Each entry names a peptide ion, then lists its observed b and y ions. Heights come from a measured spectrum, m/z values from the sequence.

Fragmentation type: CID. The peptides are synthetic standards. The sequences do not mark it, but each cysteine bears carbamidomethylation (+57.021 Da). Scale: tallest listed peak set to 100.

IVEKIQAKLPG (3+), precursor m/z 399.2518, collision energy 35
(173.092,2) y2
(213.160,7) b2
(427.777,2) y8²⁺
(485.308,1) y5
(492.298,100) y9²⁺
(512.332,1) b9²⁺
(541.832,26) y10²⁺
(560.858,2) b10²⁺

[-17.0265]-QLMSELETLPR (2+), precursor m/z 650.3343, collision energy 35
(272.172,100) y2
(356.164,11) b3
(385.256,51) y3
(443.196,6) b4
(472.756,3) y8²⁺
(486.303,46) y4
(538.276,12) y9²⁺
(572.238,22) b5
(594.818,2) y10²⁺
(615.346,60) y5
(685.323,27) b6
(728.430,39) y6
(814.365,32) b7
(857.473,11) y7
(915.413,46) b8
(944.505,10) y8
(1028.497,43) b9
(1125.550,2) b10

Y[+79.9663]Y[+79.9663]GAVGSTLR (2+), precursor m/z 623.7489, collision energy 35
(288.203,3) y2
(389.251,15) y3
(476.283,10) y4
(487.067,17) b2
(502.234,3) y9²⁺
(533.304,100) y5
(544.088,20) b3
(615.125,88) b4
(632.373,30) y6
(703.410,6) y7
(714.194,49) b5
(760.431,24) y8
(771.215,7) b6
(858.247,8) b7
(959.295,1) b8
(1003.461,2) y9
(1072.379,5) b9

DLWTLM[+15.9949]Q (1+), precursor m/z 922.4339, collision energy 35
(294.112,22) y2
(407.196,20) y3
(415.198,2) b3
(508.244,31) y4
(516.245,6) b4
(629.329,34) b5
(694.323,79) y5
(776.365,100) b6
(807.407,10) y6

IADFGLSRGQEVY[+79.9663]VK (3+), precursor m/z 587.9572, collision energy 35
(185.128,3) b2
(300.155,5) b3
(447.224,3) b4
(489.211,2) y3
(504.245,2) b5
(523.275,2) b10²⁺
(529.755,4) y8²⁺
(573.271,11) y9²⁺
(617.329,2) b6
(629.813,8) y10²⁺
(658.324,23) y11²⁺
(717.322,2) y5
(731.858,14) y12²⁺
(789.372,100) y13²⁺
(824.890,14) y14²⁺
(902.402,1) y7

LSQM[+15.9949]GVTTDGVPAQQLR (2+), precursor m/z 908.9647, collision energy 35
(416.262,2) y3
(544.320,3) y4
(615.357,3) y5
(632.307,4) b6
(712.410,100) y6
(733.355,2) b7
(744.877,1) y14²⁺
(808.907,4) y15²⁺
(811.478,2) y7
(834.403,2) b8
(868.500,14) y8
(949.430,6) b9
(983.527,8) y9
(1006.451,1) b10
(1084.575,8) y10
(1105.519,28) b11
(1185.622,21) y11
(1273.609,2) b13
(1284.691,1) y12
(1341.712,3) y13
(1401.668,1) b14
(1488.748,1) y14
(1642.811,1) b16

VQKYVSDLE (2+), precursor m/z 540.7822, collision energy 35
(228.134,49) b2
(260.150,4) b4²⁺
(261.145,30) y2
(309.684,4) b5²⁺
(353.200,6) b6²⁺
(356.229,13) b3
(376.171,13) y3
(410.714,17) b7²⁺
(427.219,32) y7²⁺
(463.203,72) y4
(467.256,83) b8²⁺
(491.248,53) y8²⁺
(519.293,32) b4
(562.272,9) y5
(618.361,66) b5
(705.393,19) b6
(725.335,38) y6
(820.420,19) b7
(853.430,100) y7
(933.504,57) b8
(981.489,11) y8